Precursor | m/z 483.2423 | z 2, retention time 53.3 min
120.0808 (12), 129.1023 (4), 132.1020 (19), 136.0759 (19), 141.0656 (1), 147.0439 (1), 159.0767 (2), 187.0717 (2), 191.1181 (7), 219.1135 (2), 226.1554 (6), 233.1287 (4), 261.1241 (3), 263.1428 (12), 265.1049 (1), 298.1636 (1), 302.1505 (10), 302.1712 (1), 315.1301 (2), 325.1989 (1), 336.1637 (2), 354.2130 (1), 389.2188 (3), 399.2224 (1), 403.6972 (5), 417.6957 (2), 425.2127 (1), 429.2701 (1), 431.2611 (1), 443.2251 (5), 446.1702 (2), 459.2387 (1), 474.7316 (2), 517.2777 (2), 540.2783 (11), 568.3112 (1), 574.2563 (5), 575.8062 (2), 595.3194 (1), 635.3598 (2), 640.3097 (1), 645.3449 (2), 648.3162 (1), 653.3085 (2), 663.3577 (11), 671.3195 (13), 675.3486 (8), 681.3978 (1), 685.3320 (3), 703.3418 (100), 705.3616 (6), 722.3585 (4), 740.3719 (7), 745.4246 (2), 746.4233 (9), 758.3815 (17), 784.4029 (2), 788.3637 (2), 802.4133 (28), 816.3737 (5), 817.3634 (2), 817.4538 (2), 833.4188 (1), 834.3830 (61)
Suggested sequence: YPKGAGEML
Confidence: confident
Elemental formula: C43H68N10O13S
Monoisotopic mass: 964.4688 Da
Matched intensity: 67%
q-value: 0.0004
Protein: Anaphase-promoting complex subunit 16 (ANAPC16, Q96DE5)
Position in protein: 38-46
Measured neutral mass: 964.470 Da
Annotation: 132.1020 y1 | 263.1428 y2 | 705.3616 y7 | 802.4133 y8 | 261.1241 b2 | 389.2188 b3 | 517.2777 b5 | 703.3418 b7 | 834.3830 b8 | 417.6957 b8(2+) | 784.4029 y8-18 | 685.3320 b7-18 | 816.3737 b8-18 | 817.3634 b8-17 | 233.1287 a2 | 675.3486 a7 | 474.7316 precursor-17(2+) | 159.0767 int(GE-28) | 187.0717 int(GE) | 226.1554 int(PK) | 315.1301 int(GAGE) | 354.2130 int(PKGA) | 540.2783 int(PKGAGE) | 136.0759 Imm-Y

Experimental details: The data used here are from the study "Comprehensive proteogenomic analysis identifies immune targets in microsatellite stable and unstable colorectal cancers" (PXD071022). The sample is from Homo sapiens. Sample conditions: material: primary tumor tissue (colon); clinical group: colorectal adenocarcinoma; extract: HLA class I peptides (W6/32 immunoprecipitation). Protease: none. Measured on Orbitrap Ascend.